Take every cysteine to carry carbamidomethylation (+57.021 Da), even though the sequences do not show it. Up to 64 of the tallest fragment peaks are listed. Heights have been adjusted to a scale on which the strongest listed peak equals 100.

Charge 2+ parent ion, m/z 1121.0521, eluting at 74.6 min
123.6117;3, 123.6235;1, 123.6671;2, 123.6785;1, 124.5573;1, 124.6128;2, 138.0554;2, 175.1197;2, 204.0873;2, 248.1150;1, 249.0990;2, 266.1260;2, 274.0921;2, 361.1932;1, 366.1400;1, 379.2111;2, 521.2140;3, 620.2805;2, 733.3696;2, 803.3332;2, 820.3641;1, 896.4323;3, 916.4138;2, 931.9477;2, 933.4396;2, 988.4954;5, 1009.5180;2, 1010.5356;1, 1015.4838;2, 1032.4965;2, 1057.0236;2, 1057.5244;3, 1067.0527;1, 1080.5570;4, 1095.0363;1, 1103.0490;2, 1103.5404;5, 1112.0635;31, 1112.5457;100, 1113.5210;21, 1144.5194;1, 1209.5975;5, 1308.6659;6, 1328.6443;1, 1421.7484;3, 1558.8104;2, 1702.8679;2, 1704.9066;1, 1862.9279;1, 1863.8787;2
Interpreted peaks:
175.1197 → y1 +R
521.2140 → y4 +CGE
620.2805 → y5 +V
733.3696 → y6 +L
896.4323 → y7 +Y
1009.5180 → y8 +L
1080.5570 → y9 +A
1209.5975 → y10 +E
1308.6659 → y11 +V
1421.7484 → y12 +L
1558.8104 → y13 +H
1702.8679 → y15 +GS
931.9477 → y16++ +C
988.4954 → y17++ +L
1057.0236 → y18++ +H
266.1260 → b2 +QH
379.2111 → b3 +L
933.4396 → b8
248.1150 → b2-H2O
249.0990 → b2-NH3
803.3332 → b7-NH3
916.4138 → b8-NH3
1015.4838 → b9-NH3
1144.5194 → b10-NH3
1328.6443 → b12-NH3
1112.5457 → prec-NH3++
1057.5244 → y18++ isotope
Best hit: QHLCGSHLVEALYLVCGER
Confidence in the match: firm, 99%
Mods: only the fixed ones
Molecular formula: C96H153N29O29S2
Intensity explained: 66%
Cleavages seen: 15 of 18
Protein: Insulin-2 (Ins2, P01326)
Organism: Mus musculus
Precursor neutral mass: 2240.090 Da
Order not shown by the fragments: G5-S6, C16-E18

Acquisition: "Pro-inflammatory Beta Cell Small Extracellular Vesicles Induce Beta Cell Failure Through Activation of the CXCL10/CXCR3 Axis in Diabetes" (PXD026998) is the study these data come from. Source species: Mus musculus. Protease used: trypsin. These are HCD spectra acquired on Orbitrap Fusion Lumos.